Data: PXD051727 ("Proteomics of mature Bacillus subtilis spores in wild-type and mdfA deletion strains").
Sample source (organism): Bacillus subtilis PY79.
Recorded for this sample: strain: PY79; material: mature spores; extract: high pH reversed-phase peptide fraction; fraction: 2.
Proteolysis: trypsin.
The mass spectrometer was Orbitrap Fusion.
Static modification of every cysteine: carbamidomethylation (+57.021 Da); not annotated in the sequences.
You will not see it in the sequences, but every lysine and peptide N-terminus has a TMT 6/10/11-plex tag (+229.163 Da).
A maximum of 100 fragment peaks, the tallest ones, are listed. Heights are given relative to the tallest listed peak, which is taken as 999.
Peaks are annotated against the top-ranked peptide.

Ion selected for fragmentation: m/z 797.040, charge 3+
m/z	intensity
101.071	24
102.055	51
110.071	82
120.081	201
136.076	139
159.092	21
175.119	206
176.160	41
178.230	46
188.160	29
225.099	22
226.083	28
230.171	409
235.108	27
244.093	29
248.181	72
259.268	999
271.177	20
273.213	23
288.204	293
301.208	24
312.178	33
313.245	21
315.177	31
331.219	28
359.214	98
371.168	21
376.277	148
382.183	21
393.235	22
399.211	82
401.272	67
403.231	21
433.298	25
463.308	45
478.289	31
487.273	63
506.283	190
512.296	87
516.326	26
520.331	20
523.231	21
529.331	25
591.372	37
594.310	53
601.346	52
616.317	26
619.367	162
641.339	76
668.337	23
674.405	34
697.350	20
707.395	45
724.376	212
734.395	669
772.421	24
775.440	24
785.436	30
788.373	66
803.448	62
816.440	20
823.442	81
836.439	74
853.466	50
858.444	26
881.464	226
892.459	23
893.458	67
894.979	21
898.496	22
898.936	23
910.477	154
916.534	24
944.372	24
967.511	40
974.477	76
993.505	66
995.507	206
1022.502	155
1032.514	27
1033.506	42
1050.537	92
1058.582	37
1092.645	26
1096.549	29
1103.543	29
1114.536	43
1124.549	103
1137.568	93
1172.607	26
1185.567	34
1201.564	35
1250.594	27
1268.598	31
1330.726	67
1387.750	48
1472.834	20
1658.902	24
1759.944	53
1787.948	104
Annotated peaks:
175.119,y1
312.178,y2
399.211,y3
512.296,y4
641.339,y5
788.373,y6
974.477,y8
359.214,b1
506.283,b2
619.367,b3
734.395,b4
881.464,b5
995.507,b6
1124.549,b7
1268.598,b9
382.183,y3-NH3
724.376,y6-CH4SO
823.442,y7-CH4SO
910.477,y8-CH4SO
1114.536,y10-CH4SO
1201.564,y11-CH4SO
1250.594,b9-H2O
331.219,a1
478.289,a2
591.372,a3
853.466,a5
967.511,a6
1096.549,a7
102.055,imm(E)
110.071,imm(H)
120.081,imm(F)
230.171,cleaved tag
Likeliest peptide: EFIDFNESGM(ox)SVM(ox)ELSHR - 0.99
Mods: oxidation on M10 and oxidation on M13 | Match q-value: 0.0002 | Protein: Phosphoserine aminotransferase (serC, P80862) | Species: Bacillus subtilis | Precursor neutral mass: 2388.098 Da